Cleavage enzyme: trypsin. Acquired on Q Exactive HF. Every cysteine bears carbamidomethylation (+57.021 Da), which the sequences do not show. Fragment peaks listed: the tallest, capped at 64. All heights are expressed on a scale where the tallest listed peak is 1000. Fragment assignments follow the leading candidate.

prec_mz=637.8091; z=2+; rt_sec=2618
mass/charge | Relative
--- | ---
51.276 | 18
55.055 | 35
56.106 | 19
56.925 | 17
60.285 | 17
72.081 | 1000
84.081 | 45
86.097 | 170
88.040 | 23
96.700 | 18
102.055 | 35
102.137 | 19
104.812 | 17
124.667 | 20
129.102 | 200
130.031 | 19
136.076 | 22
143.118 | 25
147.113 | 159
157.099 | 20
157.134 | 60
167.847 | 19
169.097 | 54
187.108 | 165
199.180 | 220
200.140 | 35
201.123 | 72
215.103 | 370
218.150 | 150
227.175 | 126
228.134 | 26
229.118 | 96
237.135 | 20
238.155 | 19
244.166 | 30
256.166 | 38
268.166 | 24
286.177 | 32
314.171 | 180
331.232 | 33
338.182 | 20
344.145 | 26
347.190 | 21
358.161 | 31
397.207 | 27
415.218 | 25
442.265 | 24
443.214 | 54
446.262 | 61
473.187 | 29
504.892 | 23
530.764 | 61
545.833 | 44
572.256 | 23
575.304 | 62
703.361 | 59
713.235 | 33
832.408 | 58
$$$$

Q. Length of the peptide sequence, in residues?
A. Peptide length = 11 residues.

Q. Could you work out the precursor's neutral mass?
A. 1273.604 Da; that is (m/z − 1.00728) times 2.

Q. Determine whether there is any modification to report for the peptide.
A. None.

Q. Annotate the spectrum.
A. immonium V = 72.081, immonium K-NH3 = 84.081, immonium L/I = 86.097, immonium D = 88.040, immonium E = 102.055, y1-H2O = 129.102, y1 = 147.113, a2 = 187.108, y2-H2O = 200.140, y2-NH3 = 201.123, b2 = 215.103, y2 = 218.150, int(VE) = 229.118, a3 = 286.177, b3 = 314.171, y3 = 331.232, int(DVE) = 344.145, int(VEE) = 358.161, a4 = 415.218, b4 = 443.214, y4 = 446.262, int(DVEE) = 473.187, y9++ = 530.764, b5 = 572.256, y5 = 575.304, y6 = 703.361, y7 = 832.408

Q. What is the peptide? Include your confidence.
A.
#1 VDVEEQEDIAK: 0.99